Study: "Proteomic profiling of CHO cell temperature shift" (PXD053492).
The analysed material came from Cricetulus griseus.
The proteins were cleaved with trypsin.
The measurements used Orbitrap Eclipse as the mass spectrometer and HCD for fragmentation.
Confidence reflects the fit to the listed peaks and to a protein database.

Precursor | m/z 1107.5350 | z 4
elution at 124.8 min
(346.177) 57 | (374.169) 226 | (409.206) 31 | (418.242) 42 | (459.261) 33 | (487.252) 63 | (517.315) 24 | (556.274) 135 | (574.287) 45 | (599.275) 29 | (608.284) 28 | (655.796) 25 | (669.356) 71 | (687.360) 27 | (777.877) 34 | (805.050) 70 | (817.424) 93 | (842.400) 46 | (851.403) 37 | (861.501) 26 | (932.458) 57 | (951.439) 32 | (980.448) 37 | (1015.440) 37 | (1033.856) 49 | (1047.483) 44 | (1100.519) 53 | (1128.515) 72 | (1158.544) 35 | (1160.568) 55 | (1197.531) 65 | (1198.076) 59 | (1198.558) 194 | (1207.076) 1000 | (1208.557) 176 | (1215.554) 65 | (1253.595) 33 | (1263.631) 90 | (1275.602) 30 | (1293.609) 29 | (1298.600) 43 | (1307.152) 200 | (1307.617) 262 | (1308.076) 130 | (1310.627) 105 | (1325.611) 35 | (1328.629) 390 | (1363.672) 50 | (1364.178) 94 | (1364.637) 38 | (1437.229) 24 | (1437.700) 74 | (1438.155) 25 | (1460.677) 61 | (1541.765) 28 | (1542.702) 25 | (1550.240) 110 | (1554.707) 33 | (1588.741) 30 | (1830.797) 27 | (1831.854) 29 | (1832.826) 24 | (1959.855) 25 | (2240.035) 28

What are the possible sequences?
DLDQDGDKQLSLPEFISLPVGTVENQQGQDIDDNWVKDR, probability 99%

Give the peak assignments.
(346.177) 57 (?) | (374.169) 226 (internal-PEF) | (409.206) 31 (?) | (418.242) 42 (y3) | (459.261) 33 (?) | (487.252) 63 (?) | (517.315) 24 (y4) | (556.274) 135 (?) | (574.287) 45 (internal-PEFIS) | (599.275) 29 (b11-H2O 2+) | (608.284) 28 (b11 2+) | (655.796) 25 (?) | (669.356) 71 (?) | (687.360) 27 (?) | (777.877) 34 (b14 2+) | (805.050) 70 (y21 3+) | (817.424) 93 (y6) | (842.400) 46 (b15-H2O 2+) | (851.403) 37 (b15 2+) | (861.501) 26 (?) | (932.458) 57 (y7) | (951.439) 32 (?) | (980.448) 37 (y16 2+) | (1015.440) 37 (b9) | (1033.856) 49 (y27 3+) | (1047.483) 44 (y8) | (1100.519) 53 (y19-NH3 2+) | (1128.515) 72 (b10) | (1158.544) 35 (y20 2+) | (1160.568) 55 (y9) | (1197.531) 65 (b11-H2O) | (1198.076) 59 (y21-H2O 2+) | (1198.558) 194 (y21-NH3 2+) | (1207.076) 1000 (y21 2+) | (1208.557) 176 (?) | (1215.554) 65 (b11) | (1253.595) 33 (?) | (1263.631) 90 (y22 2+) | (1275.602) 30 (y10) | (1293.609) 29 (?) | (1298.600) 43 (y23-NH3 2+) | (1307.152) 200 (y23 2+) | (1307.617) 262 (?) | (1308.076) 130 (?) | (1310.627) 105 (b12-H2O) | (1325.611) 35 (?) | (1328.629) 390 (b12) | (1363.672) 50 (y24 2+) | (1364.178) 94 (y24 2+ isotope) | (1364.637) 38 (?) | (1437.229) 24 (y25 2+) | (1437.700) 74 (?) | (1438.155) 25 (?) | (1460.677) 61 (y12) | (1541.765) 28 (y27-NH3 2+) | (1542.702) 25 (?) | (1550.240) 110 (y27 2+) | (1554.707) 33 (b14) | (1588.741) 30 (y13) | (1830.797) 27 (?) | (1831.854) 29 (?) | (1832.826) 24 (?) | (1959.855) 25 (y16) | (2240.035) 28 (?)

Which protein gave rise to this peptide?
45 kDa calcium-binding protein (H671_2g6108, A0A061IKQ5), residues 276 to 314; number of other genes with the same peptide: 2.